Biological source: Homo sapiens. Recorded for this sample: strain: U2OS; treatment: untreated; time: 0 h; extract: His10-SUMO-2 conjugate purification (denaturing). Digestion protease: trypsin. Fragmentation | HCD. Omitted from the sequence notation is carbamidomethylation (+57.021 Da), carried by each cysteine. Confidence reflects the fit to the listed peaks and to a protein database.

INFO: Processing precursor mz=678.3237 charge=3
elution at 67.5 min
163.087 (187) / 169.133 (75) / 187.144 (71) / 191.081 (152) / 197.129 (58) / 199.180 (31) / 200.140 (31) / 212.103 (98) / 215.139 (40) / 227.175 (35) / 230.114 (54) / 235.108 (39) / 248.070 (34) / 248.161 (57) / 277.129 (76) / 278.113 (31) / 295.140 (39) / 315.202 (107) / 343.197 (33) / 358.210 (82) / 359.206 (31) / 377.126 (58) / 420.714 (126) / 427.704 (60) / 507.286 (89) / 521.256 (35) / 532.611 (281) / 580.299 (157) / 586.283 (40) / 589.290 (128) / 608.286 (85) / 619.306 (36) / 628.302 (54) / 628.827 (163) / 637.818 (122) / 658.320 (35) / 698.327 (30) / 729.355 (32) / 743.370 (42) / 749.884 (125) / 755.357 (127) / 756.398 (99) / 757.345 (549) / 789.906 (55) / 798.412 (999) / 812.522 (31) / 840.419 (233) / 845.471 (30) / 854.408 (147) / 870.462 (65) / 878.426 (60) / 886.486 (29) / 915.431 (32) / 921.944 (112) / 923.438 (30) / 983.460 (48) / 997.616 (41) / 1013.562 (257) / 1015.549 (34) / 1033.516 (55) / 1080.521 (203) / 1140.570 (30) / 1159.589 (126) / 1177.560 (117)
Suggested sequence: (carb)-FSCPPNFTAKPPASESPR (good)
Precursor error: +1.0 ppm | Intensity explained: 38% | Bond coverage: 7 of 17 | Protein: DNA-directed RNA polymerase I subunit RPA34 (POLR1G, O15446) | Observed mass: 2031.949 Da | Order not shown by the fragments: P5-K10, P12-E15, S16-R18
Peak labels: y3+ 359.21 | y7+ 743.37 | y8+ 840.42 | y8++ 420.71 | y14++ 749.88 | y15++ 798.41 | y15+++ 532.61 | y16++ 878.43 | y17++ 921.94 | b1+ 191.08 | b2+ 278.11 | y6-H2O+ 628.30 | y15-NH3++ 789.91 | a1+ 163.09